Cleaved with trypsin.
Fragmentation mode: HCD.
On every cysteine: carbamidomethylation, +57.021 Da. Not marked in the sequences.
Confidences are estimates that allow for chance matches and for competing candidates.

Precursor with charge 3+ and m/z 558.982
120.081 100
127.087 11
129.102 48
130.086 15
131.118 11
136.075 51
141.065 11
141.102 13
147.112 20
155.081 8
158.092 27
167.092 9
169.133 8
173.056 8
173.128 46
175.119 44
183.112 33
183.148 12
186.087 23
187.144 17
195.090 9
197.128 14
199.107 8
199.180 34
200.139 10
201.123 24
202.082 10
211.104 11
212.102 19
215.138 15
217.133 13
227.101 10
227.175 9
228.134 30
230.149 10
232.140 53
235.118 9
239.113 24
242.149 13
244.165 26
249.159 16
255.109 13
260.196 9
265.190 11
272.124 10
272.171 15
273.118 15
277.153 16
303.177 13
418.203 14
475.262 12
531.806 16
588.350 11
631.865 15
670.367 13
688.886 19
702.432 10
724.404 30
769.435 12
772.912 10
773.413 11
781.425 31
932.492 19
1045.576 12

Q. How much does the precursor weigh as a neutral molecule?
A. Subtract 1.00728 from the m/z and multiply the result by 3: 1673.924 Da.

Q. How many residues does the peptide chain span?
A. Its length is 15 residues.

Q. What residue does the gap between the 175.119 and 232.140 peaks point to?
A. Gap of 57.021 observed, consistent with residue mass 57.021 for glycine (G).

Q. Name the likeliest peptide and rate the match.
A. INANSLLYVIRGEGR (prob. 99%)

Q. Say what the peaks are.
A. 136.075: immonium Y, 158.092: y1-17, 175.119: y1, 200.139: a2, 211.104: b2-17, 228.134: b2, 232.140: y2, 255.109: int ANS-18, 273.118: int ANS, 418.203: y4, 475.262: y8^2, 531.806: y9^2, 588.350: y10^2, 631.865: y11^2, 670.367: y6-17, 688.886: y12^2, 724.404: y13^2, 769.435: y7-17, 772.912: y14-17^2, 773.413: y14-17^2 isotope, 781.425: y14^2, 932.492: y8-17, 1045.576: y9-17